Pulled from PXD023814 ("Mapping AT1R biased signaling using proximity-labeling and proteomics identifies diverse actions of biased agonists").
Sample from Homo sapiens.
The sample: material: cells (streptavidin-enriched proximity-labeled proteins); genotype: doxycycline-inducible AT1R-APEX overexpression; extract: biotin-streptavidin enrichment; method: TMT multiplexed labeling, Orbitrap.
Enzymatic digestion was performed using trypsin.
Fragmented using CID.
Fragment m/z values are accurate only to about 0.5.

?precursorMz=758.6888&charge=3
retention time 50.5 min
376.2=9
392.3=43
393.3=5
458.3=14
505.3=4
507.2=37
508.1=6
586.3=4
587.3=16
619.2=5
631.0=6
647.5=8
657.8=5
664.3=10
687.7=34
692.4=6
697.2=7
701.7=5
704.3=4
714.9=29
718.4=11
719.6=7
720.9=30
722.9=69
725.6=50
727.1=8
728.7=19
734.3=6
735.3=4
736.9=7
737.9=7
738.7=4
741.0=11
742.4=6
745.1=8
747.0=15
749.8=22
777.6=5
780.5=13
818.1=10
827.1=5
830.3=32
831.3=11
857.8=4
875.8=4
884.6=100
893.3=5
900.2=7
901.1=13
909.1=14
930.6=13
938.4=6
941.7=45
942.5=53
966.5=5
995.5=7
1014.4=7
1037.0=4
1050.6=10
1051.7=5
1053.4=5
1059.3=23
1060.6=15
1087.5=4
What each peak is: no ion series assigned
Peptide call: not identified
Measured neutral mass: 2273.045 Da